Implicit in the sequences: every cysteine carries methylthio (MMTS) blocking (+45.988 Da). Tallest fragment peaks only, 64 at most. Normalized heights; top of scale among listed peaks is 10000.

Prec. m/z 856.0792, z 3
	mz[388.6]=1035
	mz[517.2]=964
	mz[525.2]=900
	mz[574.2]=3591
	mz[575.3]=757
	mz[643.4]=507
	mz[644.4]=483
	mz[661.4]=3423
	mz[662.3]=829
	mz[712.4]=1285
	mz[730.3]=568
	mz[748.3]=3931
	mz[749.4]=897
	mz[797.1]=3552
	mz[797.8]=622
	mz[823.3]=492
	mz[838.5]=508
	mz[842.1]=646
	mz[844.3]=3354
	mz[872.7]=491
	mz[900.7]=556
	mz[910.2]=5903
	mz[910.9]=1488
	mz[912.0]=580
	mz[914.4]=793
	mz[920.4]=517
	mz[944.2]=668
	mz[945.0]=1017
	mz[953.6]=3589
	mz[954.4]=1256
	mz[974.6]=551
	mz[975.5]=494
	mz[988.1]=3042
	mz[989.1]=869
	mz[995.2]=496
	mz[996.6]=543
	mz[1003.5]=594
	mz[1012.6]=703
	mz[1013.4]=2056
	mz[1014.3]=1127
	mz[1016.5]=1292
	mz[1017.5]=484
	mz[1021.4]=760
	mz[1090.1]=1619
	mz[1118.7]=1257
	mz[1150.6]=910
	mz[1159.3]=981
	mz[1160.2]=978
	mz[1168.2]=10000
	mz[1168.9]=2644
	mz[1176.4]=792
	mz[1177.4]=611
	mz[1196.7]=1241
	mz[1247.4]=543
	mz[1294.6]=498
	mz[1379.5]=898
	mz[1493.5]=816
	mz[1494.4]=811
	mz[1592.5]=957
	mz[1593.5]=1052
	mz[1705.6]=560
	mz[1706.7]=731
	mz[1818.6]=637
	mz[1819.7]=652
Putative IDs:
1. FTFEPYEVYAMDVLISSGEGVGR (confident)
Formula: C117H172N26O37S; Theoretical neutral mass: 2565.2097 Da; Precursor error: +2.3 ppm; Protein match: Peptidase M24 domain-containing protein (BEMITA_LOCUS7304, A0A9P0ADD1); Species: Bemisia tabaci
Fragment ions:
y5 517.2
b4 525.2
y6 574.2
y6+i 575.3
y7-18 643.4
y7 661.4
y7+i 662.3
y8-18 730.3
y8 748.3
y8+i 749.4
b13^2 797.1
b14-18^2 or y9-17 844.3
b15^2 910.2
b7 914.4
b16^2 953.6
y10 974.6
b17-18^2 988.1
y19-18^2 1012.6
b8 1013.4
b8+i 1014.3
b18-18^2 1016.5
y19^2 1021.4
b19^2 1090.1
b20^2 1118.7
y21-18^2 1150.6
b21-18^2 or y21^2 1159.3
b21^2 1168.2
b9 1176.4
b9+i 1177.4
b22^2 1196.7
b10 1247.4
b12 1493.5
b12+i 1494.4
b13 1592.5
b13+i 1593.5
b14 1705.6
b14+i 1706.7

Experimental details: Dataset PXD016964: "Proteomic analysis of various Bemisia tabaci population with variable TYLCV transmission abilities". The sample material stems from Bemisia tabaci. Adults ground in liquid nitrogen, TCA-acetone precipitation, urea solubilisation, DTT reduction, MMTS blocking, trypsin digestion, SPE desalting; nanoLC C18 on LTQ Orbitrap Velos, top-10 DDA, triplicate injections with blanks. Sample conditions: material: whole adult insects; medium: cotton seedlings. Proteins were digested with trypsin. Spectra from LTQ Orbitrap Velos. MS2 resolution: low (0.5 m/z tolerance).